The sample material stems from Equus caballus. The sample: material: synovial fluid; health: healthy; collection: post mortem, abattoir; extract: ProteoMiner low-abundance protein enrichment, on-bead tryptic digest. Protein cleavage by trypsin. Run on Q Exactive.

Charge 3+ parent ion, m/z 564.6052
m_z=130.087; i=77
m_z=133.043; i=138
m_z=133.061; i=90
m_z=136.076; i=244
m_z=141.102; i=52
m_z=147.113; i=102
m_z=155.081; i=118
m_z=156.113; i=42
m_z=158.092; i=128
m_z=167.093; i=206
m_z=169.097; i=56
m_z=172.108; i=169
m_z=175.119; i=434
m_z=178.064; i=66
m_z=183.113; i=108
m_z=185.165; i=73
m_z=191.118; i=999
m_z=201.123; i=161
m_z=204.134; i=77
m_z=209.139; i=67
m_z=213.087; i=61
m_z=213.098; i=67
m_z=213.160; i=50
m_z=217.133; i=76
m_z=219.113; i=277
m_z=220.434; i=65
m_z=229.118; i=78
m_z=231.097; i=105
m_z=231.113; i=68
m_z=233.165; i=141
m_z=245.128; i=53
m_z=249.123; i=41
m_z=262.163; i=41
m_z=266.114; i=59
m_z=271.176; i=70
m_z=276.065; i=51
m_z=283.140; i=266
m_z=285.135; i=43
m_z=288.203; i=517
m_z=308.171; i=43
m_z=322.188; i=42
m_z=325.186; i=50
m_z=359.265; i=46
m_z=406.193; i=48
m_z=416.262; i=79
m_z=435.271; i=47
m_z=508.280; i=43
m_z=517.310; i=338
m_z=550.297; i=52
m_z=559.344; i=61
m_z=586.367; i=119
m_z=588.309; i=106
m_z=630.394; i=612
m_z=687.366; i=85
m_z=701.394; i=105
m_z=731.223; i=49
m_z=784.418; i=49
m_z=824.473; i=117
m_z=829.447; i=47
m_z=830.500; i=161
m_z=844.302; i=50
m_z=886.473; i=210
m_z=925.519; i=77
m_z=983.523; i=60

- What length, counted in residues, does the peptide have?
  It contains 13 residues.

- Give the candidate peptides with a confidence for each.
  AFLDC(+57.02)C(+57.02)TH(+57.02)ITQLR
Confidence: 0.90

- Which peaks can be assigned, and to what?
  imm. C(cam): 133.04
y1-17: 158.09
y1: 175.12
a2: 191.12
int(LD-28): 201.12
b2: 219.11
int(LD): 229.12
y2-17: 271.18
int(DC(+57.02)): 276.07
y2: 288.20
int(H(+57.02)I): 308.17
y3: 416.26
y4: 517.31
y5: 630.39
y6: 824.47
y7: 925.52

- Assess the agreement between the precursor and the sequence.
  The mass error is +1.1 ppm, as the calculated m/z is 564.6046.

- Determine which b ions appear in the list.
  b2.

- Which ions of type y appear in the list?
  y1, y2, y3, y4, y5, y6 and y7.

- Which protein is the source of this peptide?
  Complement C3 (C3, A0A9L0RG95), residues 796 to 808.